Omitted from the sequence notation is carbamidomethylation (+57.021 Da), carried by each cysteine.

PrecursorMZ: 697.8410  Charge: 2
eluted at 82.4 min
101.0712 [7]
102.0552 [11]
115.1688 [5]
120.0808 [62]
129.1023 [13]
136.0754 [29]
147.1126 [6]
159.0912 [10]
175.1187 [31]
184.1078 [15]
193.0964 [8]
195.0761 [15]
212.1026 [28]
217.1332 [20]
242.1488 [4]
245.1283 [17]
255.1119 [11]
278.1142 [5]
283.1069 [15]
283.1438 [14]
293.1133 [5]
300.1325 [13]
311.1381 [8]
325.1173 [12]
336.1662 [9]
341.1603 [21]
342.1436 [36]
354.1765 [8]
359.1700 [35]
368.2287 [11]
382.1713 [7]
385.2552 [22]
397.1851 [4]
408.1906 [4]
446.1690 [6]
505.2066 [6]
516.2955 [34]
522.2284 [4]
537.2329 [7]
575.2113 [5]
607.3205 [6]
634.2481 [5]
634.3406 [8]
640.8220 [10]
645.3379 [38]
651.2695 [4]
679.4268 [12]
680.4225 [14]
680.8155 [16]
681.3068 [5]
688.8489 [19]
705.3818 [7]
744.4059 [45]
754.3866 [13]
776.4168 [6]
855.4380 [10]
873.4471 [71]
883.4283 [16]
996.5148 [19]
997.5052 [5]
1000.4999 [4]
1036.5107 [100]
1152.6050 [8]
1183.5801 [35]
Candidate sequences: {"NPFYEVEMPIR": "99%"}
Modifications: none
Mass error: -1.8 ppm
Share of listed intensity explained: 71%
Bonds covered: 9 of 10
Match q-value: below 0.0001
From protein: Trafficking protein particle complex subunit (AXG93_684s1210, A0A176W8W5)
Location: 182-192
Species: Marchantia polymorpha
Observed mass: 1393.667 Da
Residues the ladder does not order: P9-I10
What each peak is: 175.1187: y1 | 385.2552: y3 | 516.2955: y4 | 645.3379: y5 | 744.4059: y6 | 873.4471: y7 | 1036.5107: y8 | 1183.5801: y9 | 640.8220: y10^2 | 212.1026: b2 | 359.1700: b3 | 522.2284: b4 | 651.2695: b5 | 368.2287: y3-17 | 855.4380: y7-18 | 195.0761: b2-17 | 341.1603: b3-18 | 342.1436: b3-17 | 505.2066: b4-17 | 634.2481: b5-17 | 184.1078: a2 | 217.1332: internal-PF-28 | 245.1283: internal-PF | 283.1438: internal-FY-28 | 293.1133: internal-YE | 311.1381: internal-FY | 408.1906: internal-PFY | 537.2329: internal-PFYE | 102.0552: imm. E | 120.0808: imm. F | 136.0754: imm. Y

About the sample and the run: In terms of species, the sample is from Marchantia polymorpha. Recorded for this sample: run type: fraction series; material: thallus with rhizoids; pooled conditions: Tak-1, Tak-2, Mpfer-1, Mpmri-1; extract: strong cation exchange fractionation; fraction: SCX fraction 8. Proteolysis: trypsin. Run on Q Exactive Plus, fragmented with HCD.